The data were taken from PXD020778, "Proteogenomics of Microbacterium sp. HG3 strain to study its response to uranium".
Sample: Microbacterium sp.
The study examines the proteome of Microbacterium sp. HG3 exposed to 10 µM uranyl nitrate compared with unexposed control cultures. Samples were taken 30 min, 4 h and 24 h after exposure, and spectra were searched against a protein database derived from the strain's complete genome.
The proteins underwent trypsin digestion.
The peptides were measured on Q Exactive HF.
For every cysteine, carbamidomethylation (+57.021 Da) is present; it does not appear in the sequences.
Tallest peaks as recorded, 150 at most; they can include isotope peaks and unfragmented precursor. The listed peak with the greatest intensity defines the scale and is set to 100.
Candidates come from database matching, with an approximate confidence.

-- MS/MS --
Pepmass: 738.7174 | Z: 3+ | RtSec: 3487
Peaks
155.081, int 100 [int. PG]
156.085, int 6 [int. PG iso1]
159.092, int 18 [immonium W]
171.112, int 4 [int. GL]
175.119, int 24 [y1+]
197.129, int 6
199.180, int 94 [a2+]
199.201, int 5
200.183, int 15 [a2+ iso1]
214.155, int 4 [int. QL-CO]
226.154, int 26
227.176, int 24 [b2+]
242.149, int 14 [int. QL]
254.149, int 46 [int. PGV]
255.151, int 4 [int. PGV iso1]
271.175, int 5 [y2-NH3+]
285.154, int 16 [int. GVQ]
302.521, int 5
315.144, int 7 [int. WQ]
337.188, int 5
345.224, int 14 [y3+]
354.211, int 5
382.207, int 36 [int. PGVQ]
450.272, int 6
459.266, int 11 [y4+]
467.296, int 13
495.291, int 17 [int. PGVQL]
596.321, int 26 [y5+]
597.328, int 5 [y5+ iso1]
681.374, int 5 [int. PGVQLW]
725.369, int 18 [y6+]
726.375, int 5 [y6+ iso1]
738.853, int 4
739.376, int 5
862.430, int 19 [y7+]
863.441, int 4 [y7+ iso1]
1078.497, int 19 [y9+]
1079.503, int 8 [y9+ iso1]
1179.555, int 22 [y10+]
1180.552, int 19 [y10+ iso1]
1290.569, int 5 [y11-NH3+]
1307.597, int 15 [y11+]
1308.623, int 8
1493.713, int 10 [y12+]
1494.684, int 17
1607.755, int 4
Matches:
1. LLPGVQLWQTSEHEHNGLR (confidence 75%)
2. LIPGVQLWQTSEHEHNGLR (confidence 25%)